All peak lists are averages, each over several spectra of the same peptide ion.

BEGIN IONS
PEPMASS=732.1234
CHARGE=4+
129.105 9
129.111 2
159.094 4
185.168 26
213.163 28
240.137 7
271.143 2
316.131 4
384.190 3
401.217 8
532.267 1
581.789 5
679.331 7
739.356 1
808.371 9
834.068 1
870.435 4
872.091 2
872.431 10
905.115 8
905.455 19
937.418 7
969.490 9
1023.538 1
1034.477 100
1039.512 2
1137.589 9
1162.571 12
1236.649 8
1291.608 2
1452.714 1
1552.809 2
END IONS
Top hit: VLVNGWAIGRDPAVWEKPEEFMPER (very strong)
Elemental formula: C134H201N35O37S; Bond coverage: 12 of 24; Protein: Cytochrome P450 71C3 (CYP71C3, P93703); Position in protein: 422-446; Order not fixed by the main ion series: V1-L2, G5-V14, P23-R25
Peaks accounted for: 159.094: immonium W; 185.168: a2; 213.163: b2; 271.143: int VNG; 316.131: int WE; 384.190: y3-NH3; 401.217: y3; 532.267: y4; 581.789: y9(2+); 679.331: y5; 739.356: y11(2+); 808.371: y6; 834.068: y21(3+); 872.091: y22(3+); 905.115: y23(3+); 905.455: y23(3+) isotope; 937.418: y7; 1034.477: y8; 1162.571: y9; 1291.608: y10

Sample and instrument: organism=Zea mays. Fragmentation = CID.